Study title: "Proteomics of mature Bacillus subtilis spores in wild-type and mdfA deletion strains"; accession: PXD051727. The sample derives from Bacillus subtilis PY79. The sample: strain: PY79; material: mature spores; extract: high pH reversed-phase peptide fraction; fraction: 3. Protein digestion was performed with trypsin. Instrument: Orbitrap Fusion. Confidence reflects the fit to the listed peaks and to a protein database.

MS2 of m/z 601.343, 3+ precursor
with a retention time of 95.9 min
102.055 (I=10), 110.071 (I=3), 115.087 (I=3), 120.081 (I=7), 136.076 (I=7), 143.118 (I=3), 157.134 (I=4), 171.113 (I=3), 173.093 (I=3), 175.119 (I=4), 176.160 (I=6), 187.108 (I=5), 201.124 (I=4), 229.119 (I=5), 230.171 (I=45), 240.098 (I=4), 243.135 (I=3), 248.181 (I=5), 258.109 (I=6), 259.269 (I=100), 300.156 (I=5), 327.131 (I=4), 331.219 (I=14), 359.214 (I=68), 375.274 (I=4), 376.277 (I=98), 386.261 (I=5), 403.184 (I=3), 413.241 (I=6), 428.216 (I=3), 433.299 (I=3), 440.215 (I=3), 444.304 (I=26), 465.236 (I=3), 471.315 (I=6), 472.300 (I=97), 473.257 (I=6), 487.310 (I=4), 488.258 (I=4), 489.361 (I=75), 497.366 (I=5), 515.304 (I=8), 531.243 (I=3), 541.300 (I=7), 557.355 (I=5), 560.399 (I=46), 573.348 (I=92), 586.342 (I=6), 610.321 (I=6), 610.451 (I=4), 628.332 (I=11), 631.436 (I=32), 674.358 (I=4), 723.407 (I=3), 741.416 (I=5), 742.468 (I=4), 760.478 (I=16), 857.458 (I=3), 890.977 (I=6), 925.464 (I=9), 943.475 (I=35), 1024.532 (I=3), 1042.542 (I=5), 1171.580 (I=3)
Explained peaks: 376.28 (y_1); 489.36 (y_2); 560.40 (y_3); 631.44 (y_4); 760.48 (y_5); 171.11 (b_2); 413.24 (b_4); 541.30 (b_5); 628.33 (b_6); 741.42 (b_7); 943.48 (b_9); 1042.54 (b_10); 1171.58 (b_11); 742.47 (y_5-H2O); 610.32 (b_6-H2O); 723.41 (b_7-H2O); 925.46 (b_9-H2O); 1024.53 (b_10-H2O); 143.12 (a_2); 300.16 (internal GIE); 403.18 (internal SLSD); 428.22 (internal GIEQ); 102.06 (imm(E)); 230.17 (intact tag)
Top hit: IGIEQSLSDVEAALK[+229.1629]
Confidence in the match: 0.99
Elemental formula: C76[13C]4H137N18[15N]O27; Calculated monoisotopic mass: 1801.0036 Da; Intensity explained: 44%; Backbone bonds with an ion: 11 of 14; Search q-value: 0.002; Order taken from the database: I1-G2, I3-E4, S8-D9